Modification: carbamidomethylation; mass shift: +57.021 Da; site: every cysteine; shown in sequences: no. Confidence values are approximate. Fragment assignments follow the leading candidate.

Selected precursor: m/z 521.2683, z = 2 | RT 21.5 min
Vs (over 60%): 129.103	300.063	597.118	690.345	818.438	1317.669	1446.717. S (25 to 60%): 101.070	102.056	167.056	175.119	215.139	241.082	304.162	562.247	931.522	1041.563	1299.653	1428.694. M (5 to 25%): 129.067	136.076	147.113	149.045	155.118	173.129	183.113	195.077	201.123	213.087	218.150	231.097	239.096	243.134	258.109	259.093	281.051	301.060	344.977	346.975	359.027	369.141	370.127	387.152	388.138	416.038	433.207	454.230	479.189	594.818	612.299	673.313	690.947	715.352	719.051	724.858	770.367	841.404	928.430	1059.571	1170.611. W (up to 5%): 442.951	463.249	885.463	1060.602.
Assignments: 129.10 -> y1-H2O | 136.08 -> imm. Y | 147.11 -> y1 | 173.13 -> a2 | 183.11 -> b2-H2O | 201.12 -> b2 | 454.23 -> y4 | 612.30 -> y6 | 770.37 -> y8 | 841.40 -> y9 | 928.43 -> y10
Match: LSAGTSAGYSK (confidence 0.90)
Molecular formula: C44H72N12O17
Explained intensity: 13%
Cleavages seen: 6 of 10
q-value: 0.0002
Source protein: Uncharacterized protein (TPHV1_370014, A0A0B7GUZ9)
Position in protein: 23-33
Observed mass: 1040.522 Da
Order not fixed by the main ion series: G4-T5, S6-A7, G8-S10
Likely co-fragmented peptide: IEEEQLKKEEER (3+, m/z 520.60): 175.12 -> y1 | 243.13 -> b2 | 304.16 -> y2 | 433.21 -> y3 | 562.25 -> y4 | 690.35 -> y5 | 818.44 -> y6 | 931.52 -> y7 | 1317.67 -> y10

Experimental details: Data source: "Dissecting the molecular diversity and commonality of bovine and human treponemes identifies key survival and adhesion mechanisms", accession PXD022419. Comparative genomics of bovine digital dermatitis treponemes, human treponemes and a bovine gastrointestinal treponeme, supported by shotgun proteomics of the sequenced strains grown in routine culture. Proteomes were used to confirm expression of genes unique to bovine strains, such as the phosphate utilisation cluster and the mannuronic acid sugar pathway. The sample: material: cell pellet. Proteolysis was carried out with trypsin. The spectra were recorded on Q Exactive.